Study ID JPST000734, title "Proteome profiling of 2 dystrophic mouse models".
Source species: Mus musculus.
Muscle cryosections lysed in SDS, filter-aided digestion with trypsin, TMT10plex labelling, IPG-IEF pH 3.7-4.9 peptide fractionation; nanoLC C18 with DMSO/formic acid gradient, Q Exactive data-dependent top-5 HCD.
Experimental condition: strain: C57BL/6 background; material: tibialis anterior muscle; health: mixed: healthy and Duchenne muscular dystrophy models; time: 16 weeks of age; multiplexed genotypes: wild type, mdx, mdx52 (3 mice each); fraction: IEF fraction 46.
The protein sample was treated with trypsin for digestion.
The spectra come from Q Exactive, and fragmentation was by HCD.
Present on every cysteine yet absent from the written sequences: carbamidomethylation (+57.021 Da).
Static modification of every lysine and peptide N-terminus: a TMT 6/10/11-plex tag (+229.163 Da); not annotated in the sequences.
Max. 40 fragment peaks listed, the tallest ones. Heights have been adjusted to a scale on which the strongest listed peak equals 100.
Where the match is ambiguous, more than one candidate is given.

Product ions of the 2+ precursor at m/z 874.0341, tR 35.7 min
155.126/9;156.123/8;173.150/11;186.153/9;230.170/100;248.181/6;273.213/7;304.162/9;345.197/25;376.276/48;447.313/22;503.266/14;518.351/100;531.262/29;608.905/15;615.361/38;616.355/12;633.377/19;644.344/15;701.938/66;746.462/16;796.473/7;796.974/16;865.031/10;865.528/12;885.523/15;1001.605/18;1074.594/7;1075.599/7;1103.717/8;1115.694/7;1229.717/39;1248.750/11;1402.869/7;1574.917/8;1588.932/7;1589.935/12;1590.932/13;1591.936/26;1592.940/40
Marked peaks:
376.276,y1
447.313,y2
518.351,y3
633.377,y4
746.462,y5
1103.717,y6
608.905,y7++
1402.869,y9
701.938,y9++
345.197,b1
531.262,b3
644.344,b4
1001.605,b5
1229.717,b7
615.361,b7++
616.355,y4-NH3
503.266,a3
865.031,parent-H2O++
230.170,cleaved tag
865.528,parent-H2O++ 13C
ID: DGEIKLDAAK
Match confidence: 0.99
Modifications: only the fixed ones
Elemental formula: C69[13C]12H138N15[15N]3O23
Share of listed intensity explained: 72%
Cleavages seen: 8 of 9
Protein match: Delta-sarcoglycan (Sgcd, P82347)
Location: 230-239
Measured neutral mass: 1746.054 Da